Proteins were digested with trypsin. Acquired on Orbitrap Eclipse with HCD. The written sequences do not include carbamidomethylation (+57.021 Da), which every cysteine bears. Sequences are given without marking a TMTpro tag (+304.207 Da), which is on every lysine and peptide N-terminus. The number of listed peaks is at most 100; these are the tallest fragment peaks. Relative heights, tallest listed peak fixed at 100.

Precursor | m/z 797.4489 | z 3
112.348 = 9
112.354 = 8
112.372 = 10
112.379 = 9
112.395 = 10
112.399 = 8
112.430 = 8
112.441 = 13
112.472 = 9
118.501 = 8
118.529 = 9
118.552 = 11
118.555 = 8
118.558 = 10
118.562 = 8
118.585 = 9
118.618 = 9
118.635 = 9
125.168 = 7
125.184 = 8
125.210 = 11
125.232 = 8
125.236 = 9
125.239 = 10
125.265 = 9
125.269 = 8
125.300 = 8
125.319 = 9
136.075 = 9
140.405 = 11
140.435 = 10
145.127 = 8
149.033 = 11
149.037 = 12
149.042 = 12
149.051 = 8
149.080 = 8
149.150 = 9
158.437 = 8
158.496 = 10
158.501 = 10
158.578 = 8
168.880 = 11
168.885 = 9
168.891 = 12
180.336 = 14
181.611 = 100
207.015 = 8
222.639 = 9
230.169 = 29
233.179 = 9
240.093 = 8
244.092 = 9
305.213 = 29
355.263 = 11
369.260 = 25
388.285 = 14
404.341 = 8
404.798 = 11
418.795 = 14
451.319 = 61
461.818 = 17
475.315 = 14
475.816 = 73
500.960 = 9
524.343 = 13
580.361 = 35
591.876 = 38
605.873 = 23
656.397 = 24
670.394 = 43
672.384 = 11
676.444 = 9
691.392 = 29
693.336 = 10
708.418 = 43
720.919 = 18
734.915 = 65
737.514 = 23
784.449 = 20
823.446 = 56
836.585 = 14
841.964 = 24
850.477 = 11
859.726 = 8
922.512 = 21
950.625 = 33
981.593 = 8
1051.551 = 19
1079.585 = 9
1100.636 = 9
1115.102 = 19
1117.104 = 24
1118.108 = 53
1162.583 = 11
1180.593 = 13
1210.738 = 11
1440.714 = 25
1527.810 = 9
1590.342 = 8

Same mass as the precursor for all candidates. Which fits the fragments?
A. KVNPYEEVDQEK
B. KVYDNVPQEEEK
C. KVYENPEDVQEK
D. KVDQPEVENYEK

A, namely KVNPYEEVDQEK.

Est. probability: 99%
Fragment matches:
  451.319 y1
  580.361 y2
  708.418 y3
  823.446 y4
  922.512 y5
  1051.551 y6
  1180.593 y7
  1440.714 y9
  737.514 b1
  369.260 b1++
  836.585 b2
  418.795 b2++
  950.625 b3
  475.816 b3++
  524.343 b4++
  1210.738 b5
  605.873 b5++
  670.394 b6++
  734.915 b7++
  784.449 b8++
  841.964 b9++
  691.392 y3-NH3
  1162.583 y7-H2O
  244.092 int DQ
  136.075 Imm-Y
  305.213 tag ion